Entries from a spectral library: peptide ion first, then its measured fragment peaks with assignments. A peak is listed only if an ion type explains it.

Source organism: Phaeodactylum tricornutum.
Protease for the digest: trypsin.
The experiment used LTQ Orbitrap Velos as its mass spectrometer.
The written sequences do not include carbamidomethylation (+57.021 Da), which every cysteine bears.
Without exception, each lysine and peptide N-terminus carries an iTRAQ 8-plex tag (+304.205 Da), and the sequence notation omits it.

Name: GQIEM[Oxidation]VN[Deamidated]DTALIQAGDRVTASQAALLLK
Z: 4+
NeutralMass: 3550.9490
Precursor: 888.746
Mz: [101.071,216.098,287.135,305.212,358.170,451.314,564.398,603.376,677.482,790.566,861.607,874.013,879.450,909.552,932.640,973.580,978.517,1030.117,1117.069,1167.597,1203.110,1208.575,1209.574,1237.635,1246.625,1310.663,1311.154,1346.167,1380.661,1381.691,1438.231,1493.748]
rel_int: [0.10,0.07,0.13,0.07,0.06,1.00,0.98,0.08,0.54,0.26,0.13,0.05,0.12,0.08,0.07,0.11,0.13,0.11,0.17,0.21,0.26,0.06,0.07,0.05,0.13,0.07,0.14,0.08,0.10,0.41,0.12,0.10]
ann: ["imm(Q)","SQ internal","ASQ internal","intact tag","ASQA internal","y1","y2","b3","y3","y4","y5","y14²⁺","b5","y15²⁺","y6","y16²⁺","b6","y17²⁺","b18²⁺","b19²⁺","b20²⁺","b8","b8+i","b21-H2O²⁺","b21²⁺","b22²⁺","b22²⁺+i","b23²⁺","b10","b24²⁺","b25²⁺","b11"]
Probability: 95%